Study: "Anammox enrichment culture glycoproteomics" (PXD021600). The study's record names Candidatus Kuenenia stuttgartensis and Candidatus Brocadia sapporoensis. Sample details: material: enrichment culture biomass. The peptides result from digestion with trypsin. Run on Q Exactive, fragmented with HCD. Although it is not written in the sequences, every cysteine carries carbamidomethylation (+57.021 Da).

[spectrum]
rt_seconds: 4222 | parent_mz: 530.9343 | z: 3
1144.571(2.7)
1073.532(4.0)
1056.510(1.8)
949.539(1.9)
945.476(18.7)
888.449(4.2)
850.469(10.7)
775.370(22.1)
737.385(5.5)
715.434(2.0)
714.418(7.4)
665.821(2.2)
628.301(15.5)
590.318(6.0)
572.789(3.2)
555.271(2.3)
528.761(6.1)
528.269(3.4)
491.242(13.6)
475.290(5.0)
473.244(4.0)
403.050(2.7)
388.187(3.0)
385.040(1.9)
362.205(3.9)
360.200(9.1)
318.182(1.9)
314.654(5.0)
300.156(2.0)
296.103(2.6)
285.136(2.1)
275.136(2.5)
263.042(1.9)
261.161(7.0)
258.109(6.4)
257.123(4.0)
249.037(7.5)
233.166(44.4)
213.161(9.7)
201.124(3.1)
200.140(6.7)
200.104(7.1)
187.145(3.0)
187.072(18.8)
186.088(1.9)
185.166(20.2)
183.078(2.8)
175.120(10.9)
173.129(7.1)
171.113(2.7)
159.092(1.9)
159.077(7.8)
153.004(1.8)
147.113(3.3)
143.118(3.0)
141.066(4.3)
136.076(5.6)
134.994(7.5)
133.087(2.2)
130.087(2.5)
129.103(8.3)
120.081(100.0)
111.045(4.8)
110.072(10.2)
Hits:
1. FLGEAQGIFHMGQR - 80%
2. FLGEAQGLFHMGQR - 15%
These differ only by I and L, which have the same mass.
Annotated peaks for the first candidate: H immonium 110.072, F immonium 120.081, int(LG-CO) 143.118, int(GE-CO) 159.077, int(LG) 171.113, y1 175.120, int(QG) 186.088, int(GE) 187.072, int(AQ) 200.104, a2 233.166, int(AQG) 257.123, int(GEA) 258.109, b2 261.161, int(FH) 285.136, int(LGE) 300.156, y5(2+) 314.654, b3 318.182, y3 360.200, y6(2+) 388.187, y8(2+) 473.244, y4 491.242, y9-NH3(2+) 528.761, y10(2+) 572.789, y5 628.301, y12(2+) 665.821, y6 775.370, y7 888.449, y8 945.476, y9-NH3 1056.510, y9 1073.532, y10 1144.571
Probable second peptide in the scan: IVLFDLNTK [z=2] - y1 147.113, b2 213.161, y3 362.205, y4 475.290, y5 590.318, y6 737.385, y7 850.469, y8 949.539